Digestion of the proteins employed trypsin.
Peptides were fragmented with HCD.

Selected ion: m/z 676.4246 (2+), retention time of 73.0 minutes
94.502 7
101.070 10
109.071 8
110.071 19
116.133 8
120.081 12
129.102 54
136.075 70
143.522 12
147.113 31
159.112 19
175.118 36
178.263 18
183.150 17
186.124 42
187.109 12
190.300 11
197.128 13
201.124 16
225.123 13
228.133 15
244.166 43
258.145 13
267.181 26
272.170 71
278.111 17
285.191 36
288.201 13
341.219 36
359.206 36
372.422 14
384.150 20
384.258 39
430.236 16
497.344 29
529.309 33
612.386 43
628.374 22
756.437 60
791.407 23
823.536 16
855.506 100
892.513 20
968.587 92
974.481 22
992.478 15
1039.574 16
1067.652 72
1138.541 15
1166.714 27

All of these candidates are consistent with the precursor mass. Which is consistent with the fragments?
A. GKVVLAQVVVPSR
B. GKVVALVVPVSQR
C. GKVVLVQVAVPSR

Best fit: C
Matches (b and y ions) = 10 for A, 7 for B and 14 for C.

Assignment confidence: confident
Assigned peaks: 101.070 is Imm-Q; 175.118 is y1; 186.124 is b2; 197.128 is internal-VP; 228.133 is internal-VQ; 267.181 is b3-H2O; 285.191 is b3; 341.219 is internal-LVQ; 359.206 is y3; 384.258 is b4; 497.344 is b5; 529.309 is y5; 628.374 is y6; 756.437 is y7; 823.536 is b8; 855.506 is y8; 968.587 is y9; 1067.652 is y10; 1166.714 is y11